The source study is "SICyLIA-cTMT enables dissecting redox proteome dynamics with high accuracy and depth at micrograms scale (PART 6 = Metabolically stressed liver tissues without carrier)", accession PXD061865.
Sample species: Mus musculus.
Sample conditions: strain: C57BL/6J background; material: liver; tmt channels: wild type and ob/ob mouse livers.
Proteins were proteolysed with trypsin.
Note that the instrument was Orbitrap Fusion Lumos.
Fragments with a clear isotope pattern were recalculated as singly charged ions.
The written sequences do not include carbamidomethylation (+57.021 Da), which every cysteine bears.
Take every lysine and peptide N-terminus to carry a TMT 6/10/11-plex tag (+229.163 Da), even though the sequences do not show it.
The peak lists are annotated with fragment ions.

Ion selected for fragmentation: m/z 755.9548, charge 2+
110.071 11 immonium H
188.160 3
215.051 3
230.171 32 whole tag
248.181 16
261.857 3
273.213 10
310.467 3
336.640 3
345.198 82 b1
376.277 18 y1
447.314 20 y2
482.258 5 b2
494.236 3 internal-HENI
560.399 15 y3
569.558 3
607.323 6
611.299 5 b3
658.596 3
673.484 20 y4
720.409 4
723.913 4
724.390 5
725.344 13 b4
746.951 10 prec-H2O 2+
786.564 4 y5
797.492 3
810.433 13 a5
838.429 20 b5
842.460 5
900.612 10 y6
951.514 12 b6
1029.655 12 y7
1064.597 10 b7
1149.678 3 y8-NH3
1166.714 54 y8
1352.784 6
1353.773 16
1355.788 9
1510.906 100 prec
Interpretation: DHENIIIAK
Certainty: 99%
Other contenders: none
Modified residues: only the fixed ones
Formula: C62[13C]8H117N15[15N]2O19
Mass error: +2.0 ppm
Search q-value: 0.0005
Protein: Protein disulfide-isomerase (P4hb, P09103)
Position in protein: 418-426
Precursor neutral mass: 1509.895 Da